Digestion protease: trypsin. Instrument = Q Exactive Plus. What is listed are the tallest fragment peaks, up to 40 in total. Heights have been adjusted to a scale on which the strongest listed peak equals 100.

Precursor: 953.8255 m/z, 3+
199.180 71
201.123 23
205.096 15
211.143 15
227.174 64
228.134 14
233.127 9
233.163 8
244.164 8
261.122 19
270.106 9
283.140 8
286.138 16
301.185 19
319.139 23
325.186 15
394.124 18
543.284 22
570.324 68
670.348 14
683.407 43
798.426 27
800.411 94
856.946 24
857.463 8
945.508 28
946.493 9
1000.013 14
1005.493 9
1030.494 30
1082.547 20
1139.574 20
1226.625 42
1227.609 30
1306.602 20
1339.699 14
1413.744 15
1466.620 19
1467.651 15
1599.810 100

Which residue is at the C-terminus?
It is lysine (K).

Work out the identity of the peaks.
244.164 y2 +PK, 301.185 y3 +G, 570.324 y6 +PTA, 683.407 y7 +I, 798.426 y8 +D, 945.508 y9 +F, 1082.547 y10 +H, 1139.574 y11 +G, 1226.625 y12 +S, 1339.699 y13 +L, 670.348 y13++, 1599.810 y15 +PY, 800.411 y15++, 856.946 y16++ +L, 227.174 b2 +LL, 228.134 y5-H2O++, 199.180 a2, 201.123 int LS, 205.096 int FG, 211.143 int LP, 233.127 int PY-CO, 261.122 int PY, 286.138 int GDL, 319.139 int FGN

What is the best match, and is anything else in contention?
LLFGNSTEGDLLPYLSGHFDIPTAGPK
Reliability: 99%
Also possible: none

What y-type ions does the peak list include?
y2, y3, y6, y7, y8, y9, y10, y11, y12, y13, y15 and y16.

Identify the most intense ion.
The peak at m/z 1599.810 is the ion y15, which here means the last 15 residues (PYLSGHFDIPTAGPK), charge 1+.

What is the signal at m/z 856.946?
m/z 856.946 corresponds to y16++, i.e. the last 16 residues (LPYLSGHFDIPTAGPK), charge 2+.